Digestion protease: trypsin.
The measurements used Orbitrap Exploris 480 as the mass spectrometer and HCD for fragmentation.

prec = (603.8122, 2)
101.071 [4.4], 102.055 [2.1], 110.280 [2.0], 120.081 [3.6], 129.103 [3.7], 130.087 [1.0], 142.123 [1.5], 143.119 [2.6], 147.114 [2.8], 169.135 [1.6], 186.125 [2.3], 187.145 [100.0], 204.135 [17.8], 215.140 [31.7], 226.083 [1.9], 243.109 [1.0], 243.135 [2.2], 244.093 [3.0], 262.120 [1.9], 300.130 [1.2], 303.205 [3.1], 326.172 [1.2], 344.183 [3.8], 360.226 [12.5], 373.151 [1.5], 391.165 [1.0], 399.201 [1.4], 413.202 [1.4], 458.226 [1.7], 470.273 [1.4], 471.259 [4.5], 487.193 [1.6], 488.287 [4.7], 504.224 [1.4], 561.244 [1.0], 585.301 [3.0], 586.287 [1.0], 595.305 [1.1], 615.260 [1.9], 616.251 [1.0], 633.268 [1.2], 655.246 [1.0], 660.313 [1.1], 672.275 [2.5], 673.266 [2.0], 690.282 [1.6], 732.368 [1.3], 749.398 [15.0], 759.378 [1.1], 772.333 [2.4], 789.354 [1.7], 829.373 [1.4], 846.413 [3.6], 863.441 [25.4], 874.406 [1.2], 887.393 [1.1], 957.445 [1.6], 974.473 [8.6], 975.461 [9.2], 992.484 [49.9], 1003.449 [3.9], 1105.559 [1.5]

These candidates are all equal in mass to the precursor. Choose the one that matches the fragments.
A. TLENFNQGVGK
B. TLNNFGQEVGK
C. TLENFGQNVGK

A, i.e. TLENFNQGVGK.

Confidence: near certain, 99%
Fragment annotation:
m/z 101.071: immonium Q
m/z 102.055: immonium E
m/z 120.081: immonium F
m/z 129.103: y(1)-H2O
m/z 130.087: y(1)-NH3
m/z 147.114: y(1)
m/z 186.125: y(2)-H2O
m/z 187.145: a(2)
m/z 204.135: y(2)
m/z 215.140: b(2)
m/z 226.083: internal EN-H2O
m/z 243.109: internal NQ
m/z 243.135: internal LE
m/z 244.093: internal EN
m/z 262.120: internal NF
m/z 300.130: internal NQG
m/z 303.205: y(3)
m/z 326.172: b(3)-H2O
m/z 344.183: b(3)
m/z 360.226: y(4)
m/z 373.151: internal ENF-H2O
m/z 391.165: internal ENF
m/z 399.201: internal NQGV
m/z 458.226: b(4)
m/z 471.259: y(5)-NH3
m/z 488.287: y(5)
m/z 504.224: internal NFNQ
m/z 585.301: y(6)-NH3
m/z 732.368: y(7)-NH3
m/z 749.398: y(7)
m/z 846.413: y(8)-NH3
m/z 863.441: y(8)
m/z 887.393: b(8)-NH3
m/z 974.473: y(9)-H2O
m/z 975.461: y(9)-NH3
m/z 992.484: y(9)
m/z 1105.559: y(10)